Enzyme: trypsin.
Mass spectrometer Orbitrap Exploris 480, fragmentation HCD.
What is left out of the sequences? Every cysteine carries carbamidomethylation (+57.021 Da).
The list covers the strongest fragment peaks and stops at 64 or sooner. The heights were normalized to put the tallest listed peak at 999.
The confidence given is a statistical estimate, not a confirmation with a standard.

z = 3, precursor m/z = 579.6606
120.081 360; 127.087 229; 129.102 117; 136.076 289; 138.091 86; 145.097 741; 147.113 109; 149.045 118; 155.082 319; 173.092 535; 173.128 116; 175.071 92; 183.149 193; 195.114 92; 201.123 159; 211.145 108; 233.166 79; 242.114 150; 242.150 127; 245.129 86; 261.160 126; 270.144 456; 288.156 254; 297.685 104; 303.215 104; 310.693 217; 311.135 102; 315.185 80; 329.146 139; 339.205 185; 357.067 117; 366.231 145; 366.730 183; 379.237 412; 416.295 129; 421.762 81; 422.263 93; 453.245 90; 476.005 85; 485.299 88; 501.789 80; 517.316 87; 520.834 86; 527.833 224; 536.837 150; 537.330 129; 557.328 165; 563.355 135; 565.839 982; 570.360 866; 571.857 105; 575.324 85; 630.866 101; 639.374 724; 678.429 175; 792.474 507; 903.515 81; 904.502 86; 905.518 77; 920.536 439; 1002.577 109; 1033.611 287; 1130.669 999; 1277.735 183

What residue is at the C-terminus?
K (lysine).

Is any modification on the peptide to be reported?
No, there is none to report.

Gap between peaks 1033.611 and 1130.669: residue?
Spacing 97.058 -> proline (P), residue mass 97.053.

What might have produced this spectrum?
ATSSIFPLQNVYIRK
How sure: 0.99
Also possible: -

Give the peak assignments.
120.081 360 Imm-F; 127.087 229 ?; 129.102 117 y1-18; 136.076 289 Imm-Y; 138.091 86 ?; 145.097 741 a2; 147.113 109 y1; 149.045 118 ?; 155.082 319 b2-18; 173.092 535 b2; 173.128 116 internal-SI-28; 175.071 92 internal-SS; 183.149 193 internal-PL-28; 195.114 92 ?; 201.123 159 internal-SI; 211.145 108 internal-PL; 233.166 79 internal-IF-28; 242.114 150 b3-18; 242.150 127 internal-LQ; 245.129 86 internal-FP; 261.160 126 internal-IF; 270.144 456 internal-SSI-18; 288.156 254 internal-SSI; 297.685 104 ?; 303.215 104 y2; 310.693 217 ?; 311.135 102 ?; 315.185 80 ?; 329.146 139 b4-18; 339.205 185 internal-PLQ; 357.067 117 ?; 366.231 145 ?; 366.730 183 ?; 379.237 412 ?; 416.295 129 y3; 421.762 81 ?; 422.263 93 ?; 453.245 90 internal-PLQN; 476.005 85 ?; 485.299 88 ?; 501.789 80 ?; 517.316 87 y8^2; 520.834 86 ?; 527.833 224 ?; 536.837 150 ?; 537.330 129 ?; 557.328 165 y9-17^2; 563.355 135 ?; 565.839 982 y9^2; 570.360 866 ?; 571.857 105 ?; 575.324 85 ?; 630.866 101 y10-17^2; 639.374 724 y10^2; 678.429 175 y5; 792.474 507 y6; 903.515 81 y7-17; 904.502 86 ?; 905.518 77 ?; 920.536 439 y7; 1002.577 109 ?; 1033.611 287 y8; 1130.669 999 y9; 1277.735 183 y10

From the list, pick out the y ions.
y1, y2, y3, y5, y6, y7, y8, y9 and y10.

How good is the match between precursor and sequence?
The calculated m/z comes out at 579.6613, for an error of -1.2 ppm.

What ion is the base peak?
The peak at m/z 1130.669 comes from y9, that is, the last 9 residues (PLQNVYIRK), charge 1+.

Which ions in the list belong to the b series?
b2.